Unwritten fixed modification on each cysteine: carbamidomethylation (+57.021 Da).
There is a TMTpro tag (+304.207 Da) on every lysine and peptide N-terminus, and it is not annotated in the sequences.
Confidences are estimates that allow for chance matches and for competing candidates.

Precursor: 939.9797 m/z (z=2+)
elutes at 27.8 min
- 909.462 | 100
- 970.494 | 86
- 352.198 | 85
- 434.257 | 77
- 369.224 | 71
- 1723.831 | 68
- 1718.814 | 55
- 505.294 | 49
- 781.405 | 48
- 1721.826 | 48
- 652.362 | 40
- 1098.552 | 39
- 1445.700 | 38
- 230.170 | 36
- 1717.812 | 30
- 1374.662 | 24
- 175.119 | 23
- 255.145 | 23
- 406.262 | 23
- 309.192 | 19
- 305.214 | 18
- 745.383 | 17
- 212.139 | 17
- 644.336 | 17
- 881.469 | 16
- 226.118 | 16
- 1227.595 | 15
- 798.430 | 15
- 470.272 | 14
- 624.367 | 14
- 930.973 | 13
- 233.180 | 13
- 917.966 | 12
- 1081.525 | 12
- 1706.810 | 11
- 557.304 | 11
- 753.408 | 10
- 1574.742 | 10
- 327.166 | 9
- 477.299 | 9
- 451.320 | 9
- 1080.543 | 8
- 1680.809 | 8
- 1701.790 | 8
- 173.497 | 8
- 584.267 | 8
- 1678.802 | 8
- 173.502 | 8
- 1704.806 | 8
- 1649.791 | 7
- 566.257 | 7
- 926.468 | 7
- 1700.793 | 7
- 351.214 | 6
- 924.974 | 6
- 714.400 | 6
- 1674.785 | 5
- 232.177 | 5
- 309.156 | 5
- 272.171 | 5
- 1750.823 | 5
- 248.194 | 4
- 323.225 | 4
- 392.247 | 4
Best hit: EAFEQPQTSSTPPR (very strong)
PTMs: only the fixed ones; Chemical formula: C75[13C]7H128N20[15N]2O28; Calculated mass: 1877.9444 Da; Mass error: +0.2 ppm; Protein: mitogen-activated protein kinase kinase (Map2k6, A0ABK0M3C5); Position in protein: 19-32; Order not shown by the fragments: P6-Q7
Assigned peaks:
- 909.462 | 100 = b5
- 970.494 | 86 = y9
- 352.198 | 85 = y3-NH3
- 434.257 | 77 = b1
- 369.224 | 71 = y3
- 1723.831 | 68 = unknown
- 1718.814 | 55 = unknown
- 505.294 | 49 = b2
- 781.405 | 48 = b4
- 1721.826 | 48 = unknown
- 652.362 | 40 = b3
- 1098.552 | 39 = y10
- 1445.700 | 38 = y13
- 230.170 | 36 = unknown
- 1717.812 | 30 = unknown
- 1374.662 | 24 = y12
- 175.119 | 23 = y1
- 255.145 | 23 = y2-NH3
- 406.262 | 23 = a1
- 309.192 | 19 = unknown
- 305.214 | 18 = whole tag
- 745.383 | 17 = y7
- 212.139 | 17 = unknown
- 644.336 | 17 = y6
- 881.469 | 16 = a5
- 226.118 | 16 = internal-QP
- 1227.595 | 15 = y11
- 798.430 | 15 = unknown
- 470.272 | 14 = y4
- 624.367 | 14 = a3
- 930.973 | 13 = parent-H2O²⁺
- 233.180 | 13 = unknown
- 917.966 | 12 = unknown
- 1081.525 | 12 = y10-NH3
- 1706.810 | 11 = unknown
- 557.304 | 11 = y5
- 753.408 | 10 = a4
- 1574.742 | 10 = unknown
- 327.166 | 9 = internal-PQT
- 477.299 | 9 = a2
- 451.320 | 9 = unknown
- 1080.543 | 8 = y10-H2O
- 1680.809 | 8 = unknown
- 1701.790 | 8 = unknown
- 173.497 | 8 = unknown
- 584.267 | 8 = unknown
- 1678.802 | 8 = unknown
- 173.502 | 8 = unknown
- 1704.806 | 8 = unknown
- 1649.791 | 7 = unknown
- 566.257 | 7 = unknown
- 926.468 | 7 = unknown
- 1700.793 | 7 = unknown
- 351.214 | 6 = y3-H2O
- 924.974 | 6 = unknown
- 714.400 | 6 = unknown
- 1674.785 | 5 = unknown
- 232.177 | 5 = unknown
- 309.156 | 5 = internal-PQT-H2O
- 272.171 | 5 = y2
- 1750.823 | 5 = unknown
- 248.194 | 4 = unknown
- 323.225 | 4 = unknown
- 392.247 | 4 = unknown

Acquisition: The specimen is from Rattus norvegicus. Sample details: material: whole brain. For digestion, trypsin was used. For these measurements the instrument was Orbitrap Fusion and fragmentation was done by HCD.